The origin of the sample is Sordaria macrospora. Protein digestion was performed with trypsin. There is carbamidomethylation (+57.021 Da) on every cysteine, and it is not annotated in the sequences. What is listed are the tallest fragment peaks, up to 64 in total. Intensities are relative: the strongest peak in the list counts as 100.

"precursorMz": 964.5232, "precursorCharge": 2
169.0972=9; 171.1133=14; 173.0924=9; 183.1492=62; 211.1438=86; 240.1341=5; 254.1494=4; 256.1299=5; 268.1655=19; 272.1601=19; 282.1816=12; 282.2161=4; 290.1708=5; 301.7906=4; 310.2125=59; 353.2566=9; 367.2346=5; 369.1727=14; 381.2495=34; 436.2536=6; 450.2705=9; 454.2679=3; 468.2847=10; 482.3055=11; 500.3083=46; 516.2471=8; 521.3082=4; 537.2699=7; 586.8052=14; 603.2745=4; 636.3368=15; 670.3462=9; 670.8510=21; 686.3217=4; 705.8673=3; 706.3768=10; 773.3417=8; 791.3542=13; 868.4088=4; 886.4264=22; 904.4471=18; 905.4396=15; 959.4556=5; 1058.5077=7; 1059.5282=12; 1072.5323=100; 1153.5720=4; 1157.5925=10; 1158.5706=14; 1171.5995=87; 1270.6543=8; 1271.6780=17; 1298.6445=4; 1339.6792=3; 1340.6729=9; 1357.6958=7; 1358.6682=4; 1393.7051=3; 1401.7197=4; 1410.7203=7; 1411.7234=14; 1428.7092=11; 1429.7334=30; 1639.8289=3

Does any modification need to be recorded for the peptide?
No modifications to list.

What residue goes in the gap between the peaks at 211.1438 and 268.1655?
Gap of 57.0217 observed, consistent with residue mass 57.0215 for glycine (G).

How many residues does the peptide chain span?
Residues: 20.

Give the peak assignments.
290.1708 [y3]; 500.3083 [y5]; 211.1438 [b2]; 268.1655 [b3]; 367.2346 [b4]; 904.4471 [b9]; 1072.5323 [b11]; 1171.5995 [b12]; 1270.6543 [b13]; 1357.6958 [b14]; 173.0924 [y2-H2O]; 272.1601 [y3-H2O]; 886.4264 [b9-H2O]; 1339.6792 [b14-H2O]; 1410.7203 [b15-H2O]; 183.1492 [a2]; 169.0972 [int PA]; 171.1133 [int AV]; 254.1494 [int PGV]; 256.1299 [int SPA]; 282.1816 [int API]; 310.2125 [int PIV]; 381.2495 [int APIV]; 454.2679 [int PAVVS]; 516.2471 [int PGVDF]; 603.2745 [int PGVDFS]

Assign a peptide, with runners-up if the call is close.
  IPGVDFSTSPAVVSAPIVAT (near certain)

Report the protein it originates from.
Uncharacterized protein (SMACR_06292, A0A8S8ZWH9), residues 116 to 135.